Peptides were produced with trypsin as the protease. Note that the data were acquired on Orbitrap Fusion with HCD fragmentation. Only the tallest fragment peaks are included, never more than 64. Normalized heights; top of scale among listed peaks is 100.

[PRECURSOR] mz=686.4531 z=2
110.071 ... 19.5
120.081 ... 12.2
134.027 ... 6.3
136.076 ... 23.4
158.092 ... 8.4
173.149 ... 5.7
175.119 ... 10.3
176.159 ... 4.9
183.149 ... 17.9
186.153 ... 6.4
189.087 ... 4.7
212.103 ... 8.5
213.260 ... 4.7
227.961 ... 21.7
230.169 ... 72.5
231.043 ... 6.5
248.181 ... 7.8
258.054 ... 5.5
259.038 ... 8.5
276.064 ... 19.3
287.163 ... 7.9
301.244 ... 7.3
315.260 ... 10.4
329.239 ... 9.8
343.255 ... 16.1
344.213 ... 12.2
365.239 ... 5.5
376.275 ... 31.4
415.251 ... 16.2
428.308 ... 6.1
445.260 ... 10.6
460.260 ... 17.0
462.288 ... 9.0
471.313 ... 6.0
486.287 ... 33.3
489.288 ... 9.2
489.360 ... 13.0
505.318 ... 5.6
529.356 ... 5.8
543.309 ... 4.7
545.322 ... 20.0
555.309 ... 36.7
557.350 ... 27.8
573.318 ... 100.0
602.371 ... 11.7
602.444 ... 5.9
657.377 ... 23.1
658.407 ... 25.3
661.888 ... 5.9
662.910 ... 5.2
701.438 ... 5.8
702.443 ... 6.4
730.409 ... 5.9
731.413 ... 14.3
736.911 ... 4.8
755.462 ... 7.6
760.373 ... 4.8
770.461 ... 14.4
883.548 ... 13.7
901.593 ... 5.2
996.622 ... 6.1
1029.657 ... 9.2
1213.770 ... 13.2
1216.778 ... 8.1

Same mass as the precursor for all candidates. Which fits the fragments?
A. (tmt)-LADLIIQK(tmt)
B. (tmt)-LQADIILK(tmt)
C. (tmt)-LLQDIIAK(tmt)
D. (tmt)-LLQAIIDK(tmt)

Answer: B, (tmt)-LQADIILK(tmt). Per candidate, the matched b and y ions number 4 for A, 11 for B, 4 for C and 4 for D.

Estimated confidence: 99%
Fragment assignments:
230.17 cleaved tag
315.26 a1+
343.26 b1+
376.28 y1+
471.31 b2+
489.36 y2+
602.44 y3+
657.38 b4+
770.46 b5+
883.55 b6+
901.59 y6+
996.62 b7+
1029.66 y7+